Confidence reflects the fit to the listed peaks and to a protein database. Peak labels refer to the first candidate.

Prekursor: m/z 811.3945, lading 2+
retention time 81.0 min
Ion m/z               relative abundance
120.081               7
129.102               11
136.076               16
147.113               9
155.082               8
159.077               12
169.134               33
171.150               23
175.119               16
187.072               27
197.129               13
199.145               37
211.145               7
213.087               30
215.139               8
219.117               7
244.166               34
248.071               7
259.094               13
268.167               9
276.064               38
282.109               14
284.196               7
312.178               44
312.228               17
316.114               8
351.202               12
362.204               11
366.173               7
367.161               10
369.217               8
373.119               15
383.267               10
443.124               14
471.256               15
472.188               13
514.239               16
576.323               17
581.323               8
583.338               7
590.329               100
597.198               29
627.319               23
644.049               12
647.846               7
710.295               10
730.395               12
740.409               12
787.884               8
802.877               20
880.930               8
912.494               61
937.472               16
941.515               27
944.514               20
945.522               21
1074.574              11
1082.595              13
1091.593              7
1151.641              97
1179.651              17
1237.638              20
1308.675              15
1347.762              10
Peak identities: y1 175.119, int(PGL) 268.167, y2 312.178, int(PDPG) 367.161, int(PGLT) 369.217, b4 443.124, y4 514.239, y11-H2O(2+) 581.323, y11(2+) 590.329, b6 597.198, y5 627.319, y12(2+) 647.846, b7 710.295, y6 740.409, parent-NH3(2+) 802.877, y8 912.494, y10 1082.595, y11 1179.651
Peptide call: C[+39.9949]SPDPGLTALLSDHR
Chance of being right: 0.70
Alternatives: another sequence or form - 0.30
Observed mass: 1620.774 Da

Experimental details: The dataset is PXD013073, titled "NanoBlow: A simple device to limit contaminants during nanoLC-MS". The sample was sourced from Mus musculus. The study tests a simple gas-curtain device (NanoBlow) that keeps contaminant ions out of the mass spectrometer inlet during nanoLC-MS. A mouse brain tryptic digest was injected repeatedly at two peptide loads to follow contaminant build-up and peptide identifications over many injections. Recorded for this sample: material: brain tryptic digest; dose: 100 ng peptide injected. The peptides come from proteins digested with trypsin. The measurements used Q Exactive as the mass spectrometer and HCD for fragmentation.